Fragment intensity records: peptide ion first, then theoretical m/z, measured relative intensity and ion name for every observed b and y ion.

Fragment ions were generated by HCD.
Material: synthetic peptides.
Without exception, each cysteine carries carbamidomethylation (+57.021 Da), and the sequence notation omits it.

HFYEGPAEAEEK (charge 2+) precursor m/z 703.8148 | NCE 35
147.113/30% y1
276.155/24% y2
285.135/100% b2
387.187/17% y7^2
405.198/5% y3
448.198/15% b3
466.201/13% b8^2
476.235/25% y4
577.241/14% b4
605.278/13% y5
634.262/12% b5
635.285/7% y11^2
773.368/18% y7
802.352/13% b7
830.389/44% y8
931.394/17% b8
959.432/21% y9
1002.432/11% b9
1122.495/51% y10
1131.474/12% b10
1269.563/25% y11

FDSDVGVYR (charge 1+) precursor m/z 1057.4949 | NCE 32
175.119/21% y1
263.103/4% b2
338.182/5% y2
350.135/2% b3
437.251/2% y3
465.162/11% b4
494.272/6% y4
564.230/3% b5
593.341/100% y5
621.251/9% b6
708.367/3% y6
720.320/5% b7
795.400/80% y7
910.427/1% y8

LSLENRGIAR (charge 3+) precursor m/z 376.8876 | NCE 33
175.119/17% y1
201.123/10% b2
246.156/4% y2
286.685/1% y5^2
343.706/28% y6^2
359.240/1% y3
408.228/11% y7^2
416.262/10% y4
442.253/1% b8^2
464.770/37% y8^2
508.286/100% y9^2
686.406/1% y6
770.416/2% b7
815.448/1% y7

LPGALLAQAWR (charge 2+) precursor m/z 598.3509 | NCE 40
175.119/100% y1
211.144/91% b2
268.166/35% b3
339.203/72% b4
361.198/10% y2
432.235/12% y3
452.287/14% b5
541.809/10% y10^2
560.294/28% y4
631.331/84% y5
744.415/75% y6
857.499/48% y7
928.536/14% y8
985.558/64% y9
1082.611/18% y10

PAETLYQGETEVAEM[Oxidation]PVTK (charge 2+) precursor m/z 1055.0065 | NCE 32
147.113/5% y1
169.097/45% b2
248.160/31% y2
298.140/99% b3
347.229/4% y3
399.187/78% b4
444.282/100% y4
512.271/54% b5
591.317/31% y5
675.335/32% b6
720.360/14% y6
791.397/26% y7
799.374/2% y14^2
803.393/18% b7
860.415/5% b8
890.465/12% y8
989.457/8% b9
1019.508/7% y9
1090.505/5% b10
1120.555/13% y10
1219.548/6% b11
1249.598/7% y11
1306.620/38% y12
1318.616/6% b12
1389.653/2% b13
1434.678/15% y13
1518.696/3% b14
1597.741/17% y14
1710.825/3% y15

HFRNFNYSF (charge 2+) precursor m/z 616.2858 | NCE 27
166.086/37% y1
253.118/30% y2
285.135/9% b2
408.699/54% b6^2
490.230/91% b7^2
533.746/100% b8^2
816.390/34% b6
947.437/25% y7
979.453/24% b7
1066.485/13% b8
1094.505/35% y8

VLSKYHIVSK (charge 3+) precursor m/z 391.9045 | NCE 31
147.113/55% y1
213.160/20% b2
234.145/59% y2
333.213/37% y3
437.761/21% y7^2
446.297/14% y4
481.277/100% y8^2
537.819/47% y9^2
583.356/32% y5
728.409/25% b6
746.420/57% y6

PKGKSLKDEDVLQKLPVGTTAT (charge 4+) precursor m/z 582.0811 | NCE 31
120.066/100% y1
191.103/40% y2
226.155/32% b2
283.176/3% b3
292.150/4% y3
366.865/3% b10^3
370.245/11% b7^2
411.271/5% b4
427.758/8% b8^2
437.582/4% b12^3
480.268/4% b13^3
492.280/10% b9^2
498.303/4% b5
522.966/8% b14^3
549.793/29% b10^2
560.661/61% b15^3
593.012/12% b16^3
599.327/91% b11^2
611.388/7% b6
626.035/34% b17^3
645.042/30% b18^3
646.341/5% y7
655.869/74% b12^2
678.725/21% b19^3
681.716/4% y19^3
700.723/41% y20^3
712.407/24% b20^3
719.899/77% b13^2
736.086/6% b21^3
736.404/10% y14^2
739.482/4% b7
759.425/5% y8
783.946/29% b14^2
840.488/28% b15^2
854.509/6% b8
938.549/8% b17^2
967.060/3% b18^2
1017.583/4% b19^2
1197.647/3% b11
1310.731/5% b12